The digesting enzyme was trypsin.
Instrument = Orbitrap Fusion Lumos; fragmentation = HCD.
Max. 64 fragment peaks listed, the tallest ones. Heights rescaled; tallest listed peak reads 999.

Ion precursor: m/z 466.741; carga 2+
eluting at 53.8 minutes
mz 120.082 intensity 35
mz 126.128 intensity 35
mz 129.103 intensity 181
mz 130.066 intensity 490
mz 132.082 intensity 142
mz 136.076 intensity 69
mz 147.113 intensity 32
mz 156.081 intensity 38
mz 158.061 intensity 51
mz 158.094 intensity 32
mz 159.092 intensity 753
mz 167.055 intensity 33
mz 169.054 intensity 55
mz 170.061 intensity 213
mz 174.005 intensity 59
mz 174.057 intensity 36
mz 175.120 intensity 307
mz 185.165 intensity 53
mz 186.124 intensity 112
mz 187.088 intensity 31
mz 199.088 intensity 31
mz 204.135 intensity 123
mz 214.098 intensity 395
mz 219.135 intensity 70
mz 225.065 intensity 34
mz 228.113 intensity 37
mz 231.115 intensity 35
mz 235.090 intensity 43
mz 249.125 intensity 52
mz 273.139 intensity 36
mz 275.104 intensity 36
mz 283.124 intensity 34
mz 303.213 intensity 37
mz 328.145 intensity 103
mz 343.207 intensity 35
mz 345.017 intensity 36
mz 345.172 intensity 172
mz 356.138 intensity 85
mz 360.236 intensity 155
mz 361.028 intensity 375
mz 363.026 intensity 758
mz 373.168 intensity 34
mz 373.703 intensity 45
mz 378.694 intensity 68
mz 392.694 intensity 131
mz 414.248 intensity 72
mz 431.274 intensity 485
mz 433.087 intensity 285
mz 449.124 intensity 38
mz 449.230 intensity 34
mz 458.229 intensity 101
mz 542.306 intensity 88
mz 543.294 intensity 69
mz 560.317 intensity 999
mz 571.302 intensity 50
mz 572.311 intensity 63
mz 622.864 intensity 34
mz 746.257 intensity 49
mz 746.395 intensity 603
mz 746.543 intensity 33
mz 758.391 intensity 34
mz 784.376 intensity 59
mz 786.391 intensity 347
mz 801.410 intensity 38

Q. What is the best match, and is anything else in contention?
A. WWEAGKR (secure, 99%)

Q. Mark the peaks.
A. {"y1": 175.12, "y2": 303.21, "y3": 360.24, "y4": 431.27, "y5": 560.32, "y6": 746.40, "y6++": 373.70, "b2": 373.17, "y1-NH3": 158.09, "y3-NH3": 343.21, "y4-NH3": 414.25, "y5-H2O": 542.31, "y5-NH3": 543.29, "a2": 345.17, "p-NH3++": 458.23, "int(GK)": 186.12, "immonium W": 159.09}

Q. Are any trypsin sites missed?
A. Cleavage did not occur after K6; the total is 1.

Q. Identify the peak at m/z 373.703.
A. At m/z 373.703 the ion is y6++, which denotes the last 6 residues (WEAGKR), charge 2+.

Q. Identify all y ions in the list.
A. y1, y2, y3, y4, y5 and y6.

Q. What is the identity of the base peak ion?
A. m/z 560.317 is identified as y5, representing the last 5 residues (EAGKR), charge 1+.